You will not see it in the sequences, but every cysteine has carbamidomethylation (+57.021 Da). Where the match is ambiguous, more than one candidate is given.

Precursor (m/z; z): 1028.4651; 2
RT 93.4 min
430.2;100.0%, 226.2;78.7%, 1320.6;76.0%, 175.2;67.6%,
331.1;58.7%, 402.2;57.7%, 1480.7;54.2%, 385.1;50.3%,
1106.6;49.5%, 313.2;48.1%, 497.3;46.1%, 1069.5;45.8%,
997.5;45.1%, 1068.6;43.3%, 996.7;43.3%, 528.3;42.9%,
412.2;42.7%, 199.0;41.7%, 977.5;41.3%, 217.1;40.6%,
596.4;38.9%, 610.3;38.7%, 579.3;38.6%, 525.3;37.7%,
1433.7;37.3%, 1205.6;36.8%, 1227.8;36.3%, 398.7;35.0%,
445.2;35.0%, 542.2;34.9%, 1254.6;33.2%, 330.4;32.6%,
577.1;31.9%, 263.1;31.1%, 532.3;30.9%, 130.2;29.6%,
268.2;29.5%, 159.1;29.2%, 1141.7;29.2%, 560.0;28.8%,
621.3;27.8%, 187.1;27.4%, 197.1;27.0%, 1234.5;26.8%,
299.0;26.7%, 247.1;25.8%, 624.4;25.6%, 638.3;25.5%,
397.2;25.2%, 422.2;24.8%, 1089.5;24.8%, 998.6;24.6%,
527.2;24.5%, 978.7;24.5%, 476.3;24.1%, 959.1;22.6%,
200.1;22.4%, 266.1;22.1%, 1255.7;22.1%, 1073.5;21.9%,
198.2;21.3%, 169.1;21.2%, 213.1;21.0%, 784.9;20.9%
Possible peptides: {"DTNVM[+15.9949]PQWAGSSWYELR": 0.99}
Formula: C91H130N24O29S; Calculated monoisotopic mass: 2054.9156 Da; Error: +0.0 ppm; Explained intensity: 26%; Cleavages seen: 7 of 16; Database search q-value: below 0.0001; Protein match: Leucine--tRNA ligase (leuS, A0R7H5); Position in protein: 587-603; Precursor neutral mass: 2054.916 Da; Residues whose order the peaks leave open: D1-T2, M5-Q7, G10-L16
Marked peaks:
175.2  y1
997.5  y8
1068.6  y9
1254.6  y10
217.1  b2
331.1  b3
430.2  b4
199.0  b2-H2O
313.2  b3-H2O
412.2  b4-H2O
159.1  imm. W
998.6  y8 M+1
1255.7  y10 M+1

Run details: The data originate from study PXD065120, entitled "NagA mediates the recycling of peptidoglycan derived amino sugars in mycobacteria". Material from Mycolicibacterium smegmatis was analysed. Experimental condition: material: whole cells; medium: Middlebrook 7H9; time: mid-exponential phase (OD600 0.8); genotype: nagA deletion mutant. The proteins were cleaved with trypsin. What were the spectra measured on? Orbitrap Fusion. Fragments were measured at unit resolution, so match them within 0.5 m/z.